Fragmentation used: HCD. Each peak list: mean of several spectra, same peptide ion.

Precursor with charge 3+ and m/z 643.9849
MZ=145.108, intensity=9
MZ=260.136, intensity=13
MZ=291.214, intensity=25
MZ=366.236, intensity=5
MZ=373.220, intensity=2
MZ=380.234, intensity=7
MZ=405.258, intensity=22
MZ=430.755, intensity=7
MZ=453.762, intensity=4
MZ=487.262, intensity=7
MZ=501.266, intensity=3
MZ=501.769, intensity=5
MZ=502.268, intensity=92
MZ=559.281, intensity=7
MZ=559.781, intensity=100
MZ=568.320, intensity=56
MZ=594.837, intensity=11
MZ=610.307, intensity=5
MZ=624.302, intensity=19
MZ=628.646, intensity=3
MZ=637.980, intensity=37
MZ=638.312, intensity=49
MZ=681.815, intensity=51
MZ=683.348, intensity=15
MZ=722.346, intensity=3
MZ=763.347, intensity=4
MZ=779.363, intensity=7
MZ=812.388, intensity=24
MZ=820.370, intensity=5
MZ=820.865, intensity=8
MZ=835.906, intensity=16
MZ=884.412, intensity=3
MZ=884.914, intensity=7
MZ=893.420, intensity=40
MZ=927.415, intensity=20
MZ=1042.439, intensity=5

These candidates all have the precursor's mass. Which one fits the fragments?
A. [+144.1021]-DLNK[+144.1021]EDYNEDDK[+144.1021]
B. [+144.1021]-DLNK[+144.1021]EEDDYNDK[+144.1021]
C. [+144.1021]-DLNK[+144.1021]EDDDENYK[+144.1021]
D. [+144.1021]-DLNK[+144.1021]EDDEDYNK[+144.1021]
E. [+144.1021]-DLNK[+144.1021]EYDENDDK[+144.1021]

Answer: D
Count of matched b and y ions: 12 for A, 12 for B, 16 for C, 20 for D and 10 for E.

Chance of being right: 99%
Peak labels: b7++ (559.781) | b6++ (502.268) | y3+ (568.320) | b9++ (681.815) | prec-NH3+++ (638.312) | prec-H2O+++ (637.980) | y1+ (291.214) | y5+ (812.388) | y2+ (405.258) | y6+ (927.415) | b8++ (624.302) | y11++ (835.906) | y4+ (683.348) | b1+ (260.136) | cleaved tag (145.108) | b11++ isotope (820.865) | b4++ (380.234) | b3+ (487.262) | y10++ (779.363) | b11++ (820.370) | y7+ (1042.439) | b10++ (763.347) | y9++ (722.346) | b2+ (373.220)